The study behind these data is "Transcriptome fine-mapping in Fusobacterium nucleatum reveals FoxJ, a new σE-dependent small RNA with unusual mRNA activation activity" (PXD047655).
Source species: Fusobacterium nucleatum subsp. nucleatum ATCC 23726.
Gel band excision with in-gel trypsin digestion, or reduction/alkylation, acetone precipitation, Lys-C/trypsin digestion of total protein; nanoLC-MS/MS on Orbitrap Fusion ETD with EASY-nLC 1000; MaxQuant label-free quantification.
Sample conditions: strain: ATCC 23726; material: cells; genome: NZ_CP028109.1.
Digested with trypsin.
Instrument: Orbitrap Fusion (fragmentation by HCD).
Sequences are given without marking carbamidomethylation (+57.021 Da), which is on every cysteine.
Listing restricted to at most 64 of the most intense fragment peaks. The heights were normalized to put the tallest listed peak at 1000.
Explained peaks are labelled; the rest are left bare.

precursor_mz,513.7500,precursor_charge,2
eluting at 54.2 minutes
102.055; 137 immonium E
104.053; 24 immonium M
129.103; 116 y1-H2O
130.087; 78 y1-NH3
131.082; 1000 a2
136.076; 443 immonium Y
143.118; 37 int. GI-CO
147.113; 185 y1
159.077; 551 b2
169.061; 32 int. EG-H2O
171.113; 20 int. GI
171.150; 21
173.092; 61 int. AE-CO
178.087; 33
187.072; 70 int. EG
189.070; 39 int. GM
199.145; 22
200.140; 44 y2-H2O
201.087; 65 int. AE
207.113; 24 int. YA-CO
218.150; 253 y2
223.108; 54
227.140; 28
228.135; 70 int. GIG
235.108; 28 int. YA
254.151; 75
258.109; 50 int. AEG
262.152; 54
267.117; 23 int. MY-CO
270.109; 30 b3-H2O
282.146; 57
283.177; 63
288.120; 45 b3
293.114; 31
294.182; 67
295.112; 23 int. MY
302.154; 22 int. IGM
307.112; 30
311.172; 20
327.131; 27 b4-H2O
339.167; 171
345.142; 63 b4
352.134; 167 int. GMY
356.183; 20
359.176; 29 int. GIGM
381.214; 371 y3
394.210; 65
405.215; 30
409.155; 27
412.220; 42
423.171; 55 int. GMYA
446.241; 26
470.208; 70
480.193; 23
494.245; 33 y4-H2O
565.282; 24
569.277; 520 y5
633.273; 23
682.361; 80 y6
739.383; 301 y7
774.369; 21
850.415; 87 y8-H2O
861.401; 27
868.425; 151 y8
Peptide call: SAEGIGMYAK
Probability: 99%
Competing matches: none in contention
PTMs: none
Elemental formula: C44H71N11O15S
Theoretical neutral mass: 1025.4852 Da
Error: +0.3 ppm
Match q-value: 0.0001
Organism: Fusobacterium nucleatum
Observed mass: 1025.485 Da